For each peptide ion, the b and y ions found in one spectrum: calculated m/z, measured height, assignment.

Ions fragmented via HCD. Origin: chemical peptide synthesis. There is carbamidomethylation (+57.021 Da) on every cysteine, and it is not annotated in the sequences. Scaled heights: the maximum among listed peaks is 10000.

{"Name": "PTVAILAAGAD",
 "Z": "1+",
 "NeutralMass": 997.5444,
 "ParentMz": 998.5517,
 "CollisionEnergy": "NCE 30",
 "moz": [199.108, 298.176, 333.140, 369.213, 482.297, 517.262, 595.381, 666.419, 737.456, 794.477],
 "h": [1200, 2700, 500, 10000, 6099, 400, 2700, 1700, 600, 500],
 "label": ["b2", "b3", "y4", "b4", "b5", "y6", "b6", "b7", "b8", "b9"]}

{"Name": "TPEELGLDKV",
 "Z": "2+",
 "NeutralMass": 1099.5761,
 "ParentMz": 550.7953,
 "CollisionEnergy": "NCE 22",
 "moz": [118.086, 199.108, 246.181, 322.703, 328.150, 361.208, 451.745, 457.193, 474.292, 492.256, 500.271, 531.314, 570.277, 627.298, 644.398, 740.383, 773.440, 855.409, 902.483, 983.504, 999.536],
 "h": [700, 1700, 1500, 100, 900, 1000, 1000, 1500, 300, 2200, 10000, 3000, 2000, 400, 1300, 1100, 1000, 2700, 2100, 800, 500],
 "label": ["y1", "b2", "y2", "y6²⁺", "b3", "y3", "y8²⁺", "b4", "y4", "b9²⁺", "y9²⁺", "y5", "b5", "b6", "y6", "b7", "y7", "b8", "y8", "b9", "y9"]}

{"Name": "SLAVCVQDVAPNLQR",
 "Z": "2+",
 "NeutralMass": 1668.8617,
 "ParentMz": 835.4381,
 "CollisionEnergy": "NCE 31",
 "moz": [175.119, 201.123, 272.160, 303.178, 371.229, 531.260, 627.357, 698.394, 797.463, 912.490, 1040.548, 1139.617, 1299.647, 1398.716, 1469.753],
 "h": [1899, 4600, 7598, 700, 1801, 600, 10000, 8398, 4900, 4900, 9199, 4600, 7900, 700, 500],
 "label": ["y1", "b2", "b3", "y2", "b4", "b5", "y5", "y6", "y7", "y8", "y9", "y10", "y11", "y12", "y13"]}

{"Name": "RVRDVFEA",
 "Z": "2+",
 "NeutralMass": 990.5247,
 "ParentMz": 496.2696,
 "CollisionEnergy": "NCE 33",
 "moz": [219.098, 256.177, 264.156, 313.690, 366.166, 387.224, 412.278, 451.746, 465.234, 527.305, 736.362, 835.431],
 "h": [400, 200, 10000, 700, 200, 1100, 200, 3000, 200, 500, 300, 500],
 "label": ["y2", "b2", "b4²⁺", "b5²⁺", "y3", "b6²⁺", "b3", "b7²⁺", "y4", "b4", "y6", "y7"]}

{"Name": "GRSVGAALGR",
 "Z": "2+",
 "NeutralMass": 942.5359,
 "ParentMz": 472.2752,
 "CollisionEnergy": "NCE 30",
 "moz": [175.119, 214.130, 232.140, 300.167, 301.162, 345.224, 416.262, 443.764, 487.299, 528.289, 544.320, 599.326, 643.389, 712.410, 730.421, 769.432],
 "h": [10000, 1899, 1000, 900, 900, 700, 1300, 800, 1100, 1300, 8701, 4800, 2700, 3000, 6499, 3301],
 "label": ["y1", "b2", "y2", "b7²⁺", "b3", "y3", "y4", "y9²⁺", "y5", "b6", "y6", "b7", "y7", "b8", "y8", "b9"]}

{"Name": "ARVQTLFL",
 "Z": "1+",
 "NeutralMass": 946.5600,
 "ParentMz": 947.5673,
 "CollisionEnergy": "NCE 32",
 "moz": [228.146, 279.170, 327.214, 455.272, 556.320, 669.404, 816.473],
 "h": [7856, 5000, 5000, 2856, 5713, 5000, 10000],
 "label": ["b2", "y2", "b3", "b4", "b5", "b6", "b7"]}

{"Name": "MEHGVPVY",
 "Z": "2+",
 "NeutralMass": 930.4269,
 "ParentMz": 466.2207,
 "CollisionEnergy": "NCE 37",
 "moz": [182.081, 261.090, 277.623, 281.150, 326.150, 378.202, 398.149, 455.171, 554.239, 651.292, 750.360],
 "h": [10000, 200, 100, 600, 900, 300, 2600, 7798, 9502, 2000, 500],
 "label": ["y1", "b2", "b5²⁺", "y2", "b6²⁺", "y3", "b3", "b4", "b5", "b6", "b7"]}

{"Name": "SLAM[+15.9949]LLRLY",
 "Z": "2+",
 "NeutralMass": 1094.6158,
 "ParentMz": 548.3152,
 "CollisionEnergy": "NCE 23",
 "moz": [182.081, 201.123, 272.160, 295.165, 401.236, 412.739, 419.196, 448.257, 451.266, 457.778, 504.799, 532.280, 564.350, 645.364, 677.434, 801.465, 824.470, 895.507, 914.549],
 "h": [2157, 4314, 1960, 3137, 4707, 784, 1765, 10000, 4707, 2157, 784, 1765, 3530, 1372, 2942, 3137, 2549, 4902, 1960],
 "label": ["y1", "b2", "b3", "y2", "b7²⁺", "y6²⁺", "b4", "y7²⁺", "y3", "b8²⁺", "y8²⁺", "b5", "y4", "b6", "y5", "b7", "y6", "y7", "b8"]}

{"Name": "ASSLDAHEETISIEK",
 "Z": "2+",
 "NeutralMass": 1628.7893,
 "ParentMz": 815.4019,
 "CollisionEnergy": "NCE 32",
 "moz": [147.113, 159.076, 246.108, 276.155, 359.193, 389.239, 474.219, 476.271, 521.228, 543.277, 545.257, 578.796, 589.356, 621.286, 636.309, 682.315, 690.403, 692.851, 736.367, 742.349, 779.883, 811.358, 819.446, 940.401, 948.488, 1085.547, 1154.532, 1156.584, 1241.564, 1271.611, 1354.649, 1384.695, 1471.728, 1483.691],
 "h": [7900, 1200, 1801, 10000, 600, 3301, 2100, 7798, 400, 3601, 700, 3101, 1300, 800, 2600, 3899, 2400, 2500, 4199, 200, 2300, 3201, 3000, 3301, 6001, 5698, 2800, 3601, 3000, 3701, 1000, 200, 400, 1700],
 "label": ["y1", "b2", "b3", "y2", "b4", "y3", "b5", "y4", "b10²⁺", "y9²⁺", "b6", "y10²⁺", "y5", "b12²⁺", "y11²⁺", "b7", "y6", "y12²⁺", "y13²⁺", "b14²⁺", "y14²⁺", "b8", "y7", "b9", "y8", "y9", "b11", "y10", "b12", "y11", "b13", "y12", "y13", "b14"]}